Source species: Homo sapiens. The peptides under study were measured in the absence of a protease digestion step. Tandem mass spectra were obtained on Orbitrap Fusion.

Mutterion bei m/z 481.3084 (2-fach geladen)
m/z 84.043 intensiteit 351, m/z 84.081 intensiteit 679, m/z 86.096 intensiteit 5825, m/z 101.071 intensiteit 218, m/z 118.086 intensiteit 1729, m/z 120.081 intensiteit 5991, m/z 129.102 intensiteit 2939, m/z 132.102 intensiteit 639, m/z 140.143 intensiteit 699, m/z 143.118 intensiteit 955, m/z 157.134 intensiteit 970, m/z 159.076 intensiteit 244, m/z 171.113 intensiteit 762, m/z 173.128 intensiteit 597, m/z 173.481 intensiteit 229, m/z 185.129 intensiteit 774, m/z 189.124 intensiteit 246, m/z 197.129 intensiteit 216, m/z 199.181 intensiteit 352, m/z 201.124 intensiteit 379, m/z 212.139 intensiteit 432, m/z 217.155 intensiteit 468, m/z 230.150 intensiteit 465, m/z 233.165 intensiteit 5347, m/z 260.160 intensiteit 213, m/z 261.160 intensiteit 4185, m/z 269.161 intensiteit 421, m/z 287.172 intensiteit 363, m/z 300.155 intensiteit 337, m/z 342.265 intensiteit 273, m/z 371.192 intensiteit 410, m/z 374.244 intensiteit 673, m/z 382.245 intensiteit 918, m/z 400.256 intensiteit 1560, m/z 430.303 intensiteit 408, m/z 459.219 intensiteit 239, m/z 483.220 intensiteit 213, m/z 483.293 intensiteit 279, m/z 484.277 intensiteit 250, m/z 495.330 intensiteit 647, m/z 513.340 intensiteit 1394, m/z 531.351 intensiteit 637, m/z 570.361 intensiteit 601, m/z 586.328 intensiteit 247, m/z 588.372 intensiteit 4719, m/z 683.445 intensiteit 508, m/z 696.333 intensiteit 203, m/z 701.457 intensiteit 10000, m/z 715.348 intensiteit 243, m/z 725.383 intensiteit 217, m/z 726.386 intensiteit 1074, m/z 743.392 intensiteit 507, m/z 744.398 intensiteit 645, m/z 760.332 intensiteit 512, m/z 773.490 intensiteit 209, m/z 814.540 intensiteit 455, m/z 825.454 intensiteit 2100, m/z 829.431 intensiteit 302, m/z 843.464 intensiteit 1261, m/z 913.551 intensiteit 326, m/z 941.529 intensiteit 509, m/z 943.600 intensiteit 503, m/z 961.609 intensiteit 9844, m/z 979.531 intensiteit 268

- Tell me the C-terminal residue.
  Residue: leucine or isoleucine (L/I).

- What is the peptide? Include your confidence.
  FLIGTKIGL
Conf.: almost certain
Alternatives: n/a

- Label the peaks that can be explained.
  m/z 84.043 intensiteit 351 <unknown>, m/z 84.081 intensiteit 679 <Imm-K-NH3>, m/z 86.096 intensiteit 5825 <Imm-L/I>, m/z 101.071 intensiteit 218 <unknown>, m/z 118.086 intensiteit 1729 <unknown>, m/z 120.081 intensiteit 5991 <Imm-F>, m/z 129.102 intensiteit 2939 <unknown>, m/z 132.102 intensiteit 639 <y1>, m/z 140.143 intensiteit 699 <unknown>, m/z 143.118 intensiteit 955 <unknown>, m/z 157.134 intensiteit 970 <unknown>, m/z 159.076 intensiteit 244 <int GT>, m/z 171.113 intensiteit 762 <y2-H2O>, m/z 173.128 intensiteit 597 <unknown>, m/z 173.481 intensiteit 229 <unknown>, m/z 185.129 intensiteit 774 <unknown>, m/z 189.124 intensiteit 246 <y2>, m/z 197.129 intensiteit 216 <unknown>, m/z 199.181 intensiteit 352 <unknown>, m/z 201.124 intensiteit 379 <unknown>, m/z 212.139 intensiteit 432 <int TK-H2O>, m/z 217.155 intensiteit 468 <unknown>, m/z 230.150 intensiteit 465 <int TK>, m/z 233.165 intensiteit 5347 <a2>, m/z 260.160 intensiteit 213 <unknown>, m/z 261.160 intensiteit 4185 <b2>, m/z 269.161 intensiteit 421 <int GTK-H2O>, m/z 287.172 intensiteit 363 <int GTK>, m/z 300.155 intensiteit 337 <unknown>, m/z 342.265 intensiteit 273 <unknown>, m/z 371.192 intensiteit 410 <unknown>, m/z 374.244 intensiteit 673 <b3>, m/z 382.245 intensiteit 918 <unknown>, m/z 400.256 intensiteit 1560 <int IGTK>, m/z 430.303 intensiteit 408 <y4>, m/z 459.219 intensiteit 239 <unknown>, m/z 483.220 intensiteit 213 <unknown>, m/z 483.293 intensiteit 279 <unknown>, m/z 484.277 intensiteit 250 <unknown>, m/z 495.330 intensiteit 647 <unknown>, m/z 513.340 intensiteit 1394 <y5-H2O>, m/z 531.351 intensiteit 637 <y5>, m/z 570.361 intensiteit 601 <y6-H2O>, m/z 586.328 intensiteit 247 <unknown>, m/z 588.372 intensiteit 4719 <y6>, m/z 683.445 intensiteit 508 <y7-H2O>, m/z 696.333 intensiteit 203 <unknown>, m/z 701.457 intensiteit 10000 <y7>, m/z 715.348 intensiteit 243 <unknown>, m/z 725.383 intensiteit 217 <unknown>, m/z 726.386 intensiteit 1074 <unknown>, m/z 743.392 intensiteit 507 <unknown>, m/z 744.398 intensiteit 645 <unknown>, m/z 760.332 intensiteit 512 <unknown>, m/z 773.490 intensiteit 209 <b7>, m/z 814.540 intensiteit 455 <y8>, m/z 825.454 intensiteit 2100 <unknown>, m/z 829.431 intensiteit 302 <unknown>, m/z 843.464 intensiteit 1261 <unknown>, m/z 913.551 intensiteit 326 <unknown>, m/z 941.529 intensiteit 509 <unknown>, m/z 943.600 intensiteit 503 <unknown>, m/z 961.609 intensiteit 9844 <p>, m/z 979.531 intensiteit 268 <unknown>

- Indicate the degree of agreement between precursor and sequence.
  Computed m/z 481.3077, giving +1.5 ppm error.

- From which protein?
  Leucine-rich repeat transmembrane protein FLRT3 (FLRT3, Q9NZU0), residues 9 to 17.